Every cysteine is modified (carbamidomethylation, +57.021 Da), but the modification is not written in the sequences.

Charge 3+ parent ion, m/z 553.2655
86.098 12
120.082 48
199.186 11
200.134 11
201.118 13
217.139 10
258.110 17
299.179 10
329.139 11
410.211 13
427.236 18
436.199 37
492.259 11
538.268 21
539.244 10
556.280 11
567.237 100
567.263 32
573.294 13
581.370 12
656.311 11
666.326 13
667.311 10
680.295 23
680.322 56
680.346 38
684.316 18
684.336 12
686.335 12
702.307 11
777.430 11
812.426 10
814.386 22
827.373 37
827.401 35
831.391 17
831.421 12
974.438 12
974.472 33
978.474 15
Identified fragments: 436.20 is y3 | 567.24 is y4 | 680.32 is y5 | 827.40 is y6 | 974.47 is y7 | 299.18 is b3 | 427.24 is b4 | 556.28 is b5 | 684.34 is b6 | 831.39 is b7 | 978.47 is b8 | 410.21 is b4-NH3 | 538.27 is b5-H2O | 539.24 is b5-NH3 | 666.33 is b6-H2O | 667.31 is b6-NH3 | 814.39 is b7-NH3 | 258.11 is QE internal | 86.10 is Imm-L/I | 120.08 is Imm-F
Candidates:
* QVAQEQFFLMCTR	99%
PTMs: only the fixed ones | Monoisotopic mass: 1656.7752 Da | Mass error: -0.3 ppm | Share of listed intensity explained: 62% | Neutral mass: 1656.775 Da | Order not shown by the fragments: Q1-A3, C11-R13

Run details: Biological source: Homo sapiens. Experimental condition: material: induced pluripotent stem cells; strain: 32R1-P32. Protease for the digest: trypsin. The experiment used TripleTOF 5600 as its mass spectrometer.